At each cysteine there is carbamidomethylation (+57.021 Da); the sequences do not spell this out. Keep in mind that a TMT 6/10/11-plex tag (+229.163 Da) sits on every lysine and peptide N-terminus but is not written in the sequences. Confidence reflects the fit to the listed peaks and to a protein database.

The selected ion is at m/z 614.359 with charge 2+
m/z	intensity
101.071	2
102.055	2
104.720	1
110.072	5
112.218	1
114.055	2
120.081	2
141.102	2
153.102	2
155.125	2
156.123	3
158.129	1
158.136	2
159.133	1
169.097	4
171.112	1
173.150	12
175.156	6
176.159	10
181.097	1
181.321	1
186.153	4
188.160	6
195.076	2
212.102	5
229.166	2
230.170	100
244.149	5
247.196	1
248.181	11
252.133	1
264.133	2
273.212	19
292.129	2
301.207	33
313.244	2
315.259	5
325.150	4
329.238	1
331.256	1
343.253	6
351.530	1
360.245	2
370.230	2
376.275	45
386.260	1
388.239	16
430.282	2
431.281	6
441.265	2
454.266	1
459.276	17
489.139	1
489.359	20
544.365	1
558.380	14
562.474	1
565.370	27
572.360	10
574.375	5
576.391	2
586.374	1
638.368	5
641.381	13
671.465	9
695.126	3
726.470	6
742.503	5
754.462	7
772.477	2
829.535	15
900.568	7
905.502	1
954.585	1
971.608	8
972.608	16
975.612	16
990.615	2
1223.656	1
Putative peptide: ASAIS[Phospho]IK
Confidence: firm
Mods: phosphorylation on S5; Monoisotopic mass: 1226.7041 Da; Bonds covered: 6 of 6; From protein: PEST proteolytic signal-containing nuclear protein (PCNP, Q8WW12); Residues: 83-89; Species: Homo sapiens; Residues whose order the peaks leave open: none
Assignments: 376.28: y1, 489.36: y2, 301.21: b1, 388.24: b2, 459.28: b3, 572.36: b4, 558.38: y3-H3PO4, 671.47: y4-H3PO4, 742.50: y5-H3PO4, 829.54: y6-H3PO4, 370.23: b2-H2O, 441.27: b3-H2O, 641.38: b5-H3PO4, 754.46: b6-H3PO4, 273.21: a1, 360.25: a2, 431.28: a3, 544.37: a4, 565.37: prec-H3PO4 2+, 230.17: whole tag

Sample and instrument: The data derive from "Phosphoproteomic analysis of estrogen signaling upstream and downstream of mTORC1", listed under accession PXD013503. The biological source of the sample is Homo sapiens. Cells digested with trypsin, TMT-labelled, phosphopeptide-enriched and fractionated; LC-MS/MS on a Q Exactive. The sample: strain: MCF-7; material: cells; mixed conditions: estrogen; estrogen plus rapamycin. MS instrument: Q Exactive.